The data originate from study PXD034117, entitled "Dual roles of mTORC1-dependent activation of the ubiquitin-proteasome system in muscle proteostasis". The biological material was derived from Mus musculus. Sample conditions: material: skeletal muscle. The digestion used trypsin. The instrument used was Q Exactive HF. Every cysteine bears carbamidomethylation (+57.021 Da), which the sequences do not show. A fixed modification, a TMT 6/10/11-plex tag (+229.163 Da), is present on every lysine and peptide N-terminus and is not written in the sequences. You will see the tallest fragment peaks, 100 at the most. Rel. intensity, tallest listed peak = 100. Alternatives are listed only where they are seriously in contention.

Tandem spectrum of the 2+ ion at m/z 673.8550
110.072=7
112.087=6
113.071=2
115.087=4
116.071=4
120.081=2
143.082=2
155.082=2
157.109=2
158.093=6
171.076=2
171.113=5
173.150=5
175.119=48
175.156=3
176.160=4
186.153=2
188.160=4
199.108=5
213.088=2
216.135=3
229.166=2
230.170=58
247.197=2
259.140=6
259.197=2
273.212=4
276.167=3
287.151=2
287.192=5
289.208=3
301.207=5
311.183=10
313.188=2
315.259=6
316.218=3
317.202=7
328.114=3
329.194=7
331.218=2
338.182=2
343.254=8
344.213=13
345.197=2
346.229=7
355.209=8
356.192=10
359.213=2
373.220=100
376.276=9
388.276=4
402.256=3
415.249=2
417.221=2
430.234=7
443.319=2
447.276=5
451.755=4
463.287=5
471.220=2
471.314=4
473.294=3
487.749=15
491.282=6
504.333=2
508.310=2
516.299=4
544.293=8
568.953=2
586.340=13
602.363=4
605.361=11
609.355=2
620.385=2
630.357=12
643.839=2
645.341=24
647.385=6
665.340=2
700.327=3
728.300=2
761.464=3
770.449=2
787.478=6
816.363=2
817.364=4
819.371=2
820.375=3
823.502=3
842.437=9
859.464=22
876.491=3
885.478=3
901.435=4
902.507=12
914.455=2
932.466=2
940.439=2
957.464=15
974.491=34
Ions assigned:
175.12: y1 +R
276.17: y2 +T
373.22: y3 +P
700.33: y6 +PDD
344.21: b1 +N
491.28: b2 +F
647.39: b3 +R
859.46: b5 +PD
430.23: b5^2
974.49: b6 +D
487.75: b6^2
157.11: y1-H2O
158.09: y1-NH3
259.14: y2-NH3
355.21: y3-H2O
356.19: y3-NH3
471.22: y4-NH3
630.36: b3-NH3
842.44: b5-NH3
957.46: b6-NH3
316.22: a1
463.29: a2
665.34: p-NH3^2
171.11: int PT-CO
199.11: int PT
213.09: int PD
328.11: int PDD
112.09: imm. R-NH3
120.08: imm. F
230.17: intact tag
Call: NFRPDDPTR
P(correct): 0.99
Lower-ranked matches: none close
Mods: only the fixed ones
Formula: C55[13C]4H92N17[15N]O18
Precursor mass error: +1.0 ppm
Share of listed intensity explained: 59%
Observed mass: 1345.695 Da
Order not fixed by the main ion series: P4-D5